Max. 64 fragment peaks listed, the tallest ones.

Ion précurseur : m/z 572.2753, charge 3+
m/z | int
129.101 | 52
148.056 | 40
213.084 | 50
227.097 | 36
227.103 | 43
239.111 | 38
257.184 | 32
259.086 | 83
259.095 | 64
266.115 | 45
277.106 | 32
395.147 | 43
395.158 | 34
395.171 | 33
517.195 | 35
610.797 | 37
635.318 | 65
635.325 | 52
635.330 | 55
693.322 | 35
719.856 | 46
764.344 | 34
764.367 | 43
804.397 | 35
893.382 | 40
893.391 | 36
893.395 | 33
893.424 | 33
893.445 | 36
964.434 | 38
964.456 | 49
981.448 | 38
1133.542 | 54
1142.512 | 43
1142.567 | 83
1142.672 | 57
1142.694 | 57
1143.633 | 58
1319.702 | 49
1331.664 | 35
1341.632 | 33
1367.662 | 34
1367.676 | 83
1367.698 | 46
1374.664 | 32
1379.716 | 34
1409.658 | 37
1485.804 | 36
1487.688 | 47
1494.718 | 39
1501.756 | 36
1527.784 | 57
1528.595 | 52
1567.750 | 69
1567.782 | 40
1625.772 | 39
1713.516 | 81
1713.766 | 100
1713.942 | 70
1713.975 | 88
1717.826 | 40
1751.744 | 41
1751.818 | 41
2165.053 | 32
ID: RDVTYEEAKQFAEE (very high)
PTMs: none
Chemical formula: C74H111N19O28
Calculated mass: 1713.7846 Da
Bonds covered: 8 of 13
From protein: Ras-related protein Rab-14 (RAB14, P61106)
Protein positions: 132-145
Neutral mass: 1713.804 Da
Residues the ladder does not order: R1-Y5, K9-Q10
Assignments: 148.056 y1 +E; 277.106 y2 +E; 635.318 b5; 764.367 b6 +E; 893.395 b7 +E; 964.434 b8 +A; 610.797 b10(2+) +KQ; 1367.662 b11 +F; 719.856 b12(2+) +A; 1567.750 b13 +E; 259.095 y2-H2O; 804.397 y7-H2O

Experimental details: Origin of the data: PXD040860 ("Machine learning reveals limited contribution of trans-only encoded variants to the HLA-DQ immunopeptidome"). Biological source: Homo sapiens. Sample conditions: run type: fraction series; strain: IHW09075; material: HLA-homozygous B lymphoblastoid cells; medium: RPMI with 15% fetal bovine serum and sodium pyruvate; extract: HLA-DQ-bound peptides (SPVL3 antibody affinity eluate); fraction: RP-HPLC fraction 19. Digestion enzyme: none used. Acquisition was done on TripleTOF 5600.